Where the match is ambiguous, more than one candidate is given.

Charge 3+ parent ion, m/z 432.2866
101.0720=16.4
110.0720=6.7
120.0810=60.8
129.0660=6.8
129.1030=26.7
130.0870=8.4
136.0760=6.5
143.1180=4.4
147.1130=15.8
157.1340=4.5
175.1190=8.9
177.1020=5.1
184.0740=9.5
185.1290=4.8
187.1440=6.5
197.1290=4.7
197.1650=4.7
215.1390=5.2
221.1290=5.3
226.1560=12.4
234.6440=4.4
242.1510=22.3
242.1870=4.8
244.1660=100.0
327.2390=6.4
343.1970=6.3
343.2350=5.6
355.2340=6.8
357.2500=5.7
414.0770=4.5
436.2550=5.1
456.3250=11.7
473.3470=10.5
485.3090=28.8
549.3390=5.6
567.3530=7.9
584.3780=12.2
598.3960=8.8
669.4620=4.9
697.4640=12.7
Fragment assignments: 147.1130 y1; 244.1660 y2; 357.2500 y3; 485.3090 y5; 598.3960 y6; 242.1870 b2; 343.2350 b3; 584.3780 b5; 697.4640 b6; 129.1030 y1-H2O; 130.0870 y1-NH3; 226.1560 y2-H2O; 234.6440 y5-NH3++; 567.3530 b5-NH3; 129.0660 internal-GA; 157.1340 internal-AI-CO; 185.1290 internal-AI; 187.1440 internal-LT-CO; 197.1290 internal-LT-H2O; 215.1390 internal-LT; 242.1510 internal-LQ; 343.1970 internal-TLQ; 355.2340 internal-LQL; 101.0720 immonium Q
Proposed sequence: KLTLQLLGAIPK
ID confidence: very high, 99%
Modified residues: none
Error: -0.3 ppm
Order not fixed by the main ion series: K1-L2, L4-Q5, G8-A9

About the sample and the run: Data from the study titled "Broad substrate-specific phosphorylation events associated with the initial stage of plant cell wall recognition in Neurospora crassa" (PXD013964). The sample was taken from Neurospora crassa. Recorded for this sample: strain: FGSC 2489; genotype: wild type; medium: Vogel's salts, pre-grown on 2% sucrose; treatment: cellobiose; dose: 0.5%; time: 2 minute. Digestion was done with trypsin. Instrument used: Q Exactive.